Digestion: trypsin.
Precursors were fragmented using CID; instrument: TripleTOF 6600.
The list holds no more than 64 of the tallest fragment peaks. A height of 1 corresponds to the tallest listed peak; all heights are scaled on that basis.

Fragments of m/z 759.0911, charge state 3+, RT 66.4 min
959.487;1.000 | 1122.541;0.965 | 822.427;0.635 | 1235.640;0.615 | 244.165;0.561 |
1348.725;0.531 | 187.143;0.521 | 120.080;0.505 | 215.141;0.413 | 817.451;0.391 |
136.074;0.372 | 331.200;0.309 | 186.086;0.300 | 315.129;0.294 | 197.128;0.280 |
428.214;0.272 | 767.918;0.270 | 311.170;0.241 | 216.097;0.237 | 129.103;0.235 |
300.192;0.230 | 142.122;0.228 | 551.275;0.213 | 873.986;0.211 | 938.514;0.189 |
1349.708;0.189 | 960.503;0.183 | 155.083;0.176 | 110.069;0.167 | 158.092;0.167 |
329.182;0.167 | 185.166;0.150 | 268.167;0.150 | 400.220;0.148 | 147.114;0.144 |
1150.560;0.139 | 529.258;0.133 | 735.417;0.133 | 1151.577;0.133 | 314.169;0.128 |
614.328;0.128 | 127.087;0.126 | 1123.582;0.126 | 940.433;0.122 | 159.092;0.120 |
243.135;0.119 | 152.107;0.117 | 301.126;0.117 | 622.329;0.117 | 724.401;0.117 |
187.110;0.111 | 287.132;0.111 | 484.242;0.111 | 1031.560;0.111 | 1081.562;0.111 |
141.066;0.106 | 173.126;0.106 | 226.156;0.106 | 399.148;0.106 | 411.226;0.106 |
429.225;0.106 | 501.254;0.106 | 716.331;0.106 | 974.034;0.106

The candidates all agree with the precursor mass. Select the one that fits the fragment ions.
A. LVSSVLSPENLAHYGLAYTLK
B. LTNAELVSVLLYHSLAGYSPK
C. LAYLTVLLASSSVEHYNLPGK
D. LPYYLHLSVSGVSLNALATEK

It's B: LTNAELVSVLLYHSLAGYSPK.

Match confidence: 99%
What each peak is:
y1+	147.11
y2+	244.17
y3+	331.20
y5+	551.28
y6+	622.33
y7+	735.42
y8+	822.43
y9+	959.49
y10+	1122.54
y11+	1235.64
y12+	1348.73
y13++	724.40
y14++	767.92
y15++	817.45
y16++	873.99
y17++	938.51
y18++	974.03
y20++	1081.56
b2+	215.14
b3+	329.18
b4+	400.22
b5+	529.26
y1-H2O+	129.10
y2-H2O+	226.16
y3-NH3+	314.17
b2-H2O+	197.13
b3-H2O+	311.17
a2+	187.14
int(NA-CO)	158.09
int(NA)	186.09
int(TN)	216.10
int(EL)	243.14
int(TNA)	287.13
int(LVS)	300.19
int(NAE)	315.13
int(NAEL)	428.21
immonium H	110.07
immonium Y	136.07